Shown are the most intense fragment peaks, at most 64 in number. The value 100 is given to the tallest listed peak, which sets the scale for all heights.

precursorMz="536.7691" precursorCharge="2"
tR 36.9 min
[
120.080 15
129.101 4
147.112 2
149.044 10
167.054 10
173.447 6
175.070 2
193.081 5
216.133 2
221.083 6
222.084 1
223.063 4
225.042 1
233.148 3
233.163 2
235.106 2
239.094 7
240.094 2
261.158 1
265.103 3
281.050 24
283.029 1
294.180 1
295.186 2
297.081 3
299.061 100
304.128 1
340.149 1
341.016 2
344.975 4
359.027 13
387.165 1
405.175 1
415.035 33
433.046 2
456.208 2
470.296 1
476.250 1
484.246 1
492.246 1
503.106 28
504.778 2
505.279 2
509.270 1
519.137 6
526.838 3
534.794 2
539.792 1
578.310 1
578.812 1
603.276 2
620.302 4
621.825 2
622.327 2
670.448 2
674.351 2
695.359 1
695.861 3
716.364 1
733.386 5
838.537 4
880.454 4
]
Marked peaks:
mz,ion
120.080,immonium F
733.386,b6
193.081,y2
880.454,b7
620.302,b5
175.070,y2-H2O
216.133,b2
603.276,b5-NH3
492.246,b4
484.246,b8^2+
716.364,b6-NH3
340.149,y3
Match: SKEFQLFSS (strong)
Modifications: none
Elemental formula: C49H73N11O16
Matched intensity: 12%
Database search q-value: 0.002
Protein match: Serotransferrin (TF, P02787)
Protein's organism: Homo sapiens
Neutral mass: 1071.524 Da
Termini: one end was not made by the enzyme
Residues whose order the peaks leave open: S1-K2, E3-F4

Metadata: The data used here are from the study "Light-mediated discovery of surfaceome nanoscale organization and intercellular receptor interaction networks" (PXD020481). Development of LUX-MS, a light-triggered singlet oxygen generator proximity-labelling method for mapping cell surface protein interactions. These runs are the in vitro calibration experiment: SOG-coupled human transferrin was illuminated or kept in the dark, with or without biocytin-hydrazide, to find the light-induced amino acid modifications and their capture by hydrazide. Experimental condition: organism: Homo sapiens; material: purified holo-transferrin coupled to thiorhodamine singlet oxygen generator; biocytin-hydrazide: none; method: nanoLC reversed phase C18, Orbitrap Fusion Lumos, data-dependent acquisition. The digesting enzyme was trypsin. Fragmentation method: HCD.